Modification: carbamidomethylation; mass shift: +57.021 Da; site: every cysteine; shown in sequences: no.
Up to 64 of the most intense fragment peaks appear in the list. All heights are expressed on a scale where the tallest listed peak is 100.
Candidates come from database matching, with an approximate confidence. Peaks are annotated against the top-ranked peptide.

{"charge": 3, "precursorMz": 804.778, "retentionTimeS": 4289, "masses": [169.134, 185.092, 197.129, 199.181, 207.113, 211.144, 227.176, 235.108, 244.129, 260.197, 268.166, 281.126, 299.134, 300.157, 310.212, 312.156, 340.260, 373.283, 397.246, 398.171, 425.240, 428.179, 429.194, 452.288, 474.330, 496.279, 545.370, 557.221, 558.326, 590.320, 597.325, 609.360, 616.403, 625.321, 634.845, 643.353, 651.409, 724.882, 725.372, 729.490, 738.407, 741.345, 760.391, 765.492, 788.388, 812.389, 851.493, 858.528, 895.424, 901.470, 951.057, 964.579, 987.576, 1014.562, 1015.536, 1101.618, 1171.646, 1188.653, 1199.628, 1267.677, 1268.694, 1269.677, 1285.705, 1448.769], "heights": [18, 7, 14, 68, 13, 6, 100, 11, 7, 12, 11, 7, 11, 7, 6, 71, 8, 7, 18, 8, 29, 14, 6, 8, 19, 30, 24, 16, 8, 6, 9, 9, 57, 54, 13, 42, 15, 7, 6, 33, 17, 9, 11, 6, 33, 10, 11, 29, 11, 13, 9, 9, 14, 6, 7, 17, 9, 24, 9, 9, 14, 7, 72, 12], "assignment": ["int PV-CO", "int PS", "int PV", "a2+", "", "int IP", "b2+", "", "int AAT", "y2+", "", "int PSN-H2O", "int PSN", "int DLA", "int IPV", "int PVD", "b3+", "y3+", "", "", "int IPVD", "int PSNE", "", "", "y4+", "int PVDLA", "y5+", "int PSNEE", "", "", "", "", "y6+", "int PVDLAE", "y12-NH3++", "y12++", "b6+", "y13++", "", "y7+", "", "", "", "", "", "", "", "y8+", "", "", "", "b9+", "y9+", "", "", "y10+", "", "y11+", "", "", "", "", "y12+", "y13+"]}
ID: LLIPVDLAEYPSNEEIAATLLK (near certain)
Observed mass: 2411.312 Da

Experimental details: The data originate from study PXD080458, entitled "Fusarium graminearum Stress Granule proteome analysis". Species: Fusarium graminearum. Stress granule-enriched fraction separated by SDS-PAGE; bands excised and trypsin digested; EASY-nLC-1000 with PepMap C18, 90 min gradient; Q Exactive, positive mode, data-dependent top-10 HCD. The protease here was trypsin. Mass spectrometer: Q Exactive.